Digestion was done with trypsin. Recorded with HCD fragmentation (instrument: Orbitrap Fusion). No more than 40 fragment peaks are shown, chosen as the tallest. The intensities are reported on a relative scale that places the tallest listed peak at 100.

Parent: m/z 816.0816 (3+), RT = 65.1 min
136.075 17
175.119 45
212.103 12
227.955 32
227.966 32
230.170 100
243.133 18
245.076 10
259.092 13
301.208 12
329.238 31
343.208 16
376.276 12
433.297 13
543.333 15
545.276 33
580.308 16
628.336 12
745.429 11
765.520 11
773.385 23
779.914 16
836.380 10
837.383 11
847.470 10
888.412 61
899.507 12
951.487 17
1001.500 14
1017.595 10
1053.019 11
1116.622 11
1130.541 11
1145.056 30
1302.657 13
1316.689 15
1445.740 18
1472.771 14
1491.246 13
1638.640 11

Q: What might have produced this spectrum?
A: (+229.16)-AEDVEDIEEAAEESK(+229.16)PAR (near certain)

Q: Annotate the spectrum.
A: 175.119 -> y1, 343.208 -> y3, 1116.622 -> y8, 1316.689 -> y10, 1445.740 -> y11, 779.914 -> y12^2+, 951.487 -> y15^2+, 301.208 -> b1, 545.276 -> b3, 773.385 -> b5, 888.412 -> b6, 1001.500 -> b7, 1130.541 -> b8, 899.507 -> y6-NH3, 230.170 -> cleaved tag

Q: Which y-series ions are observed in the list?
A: y1, y3, y8, y10, y11, y12 and y15.

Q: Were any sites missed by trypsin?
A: None were missed.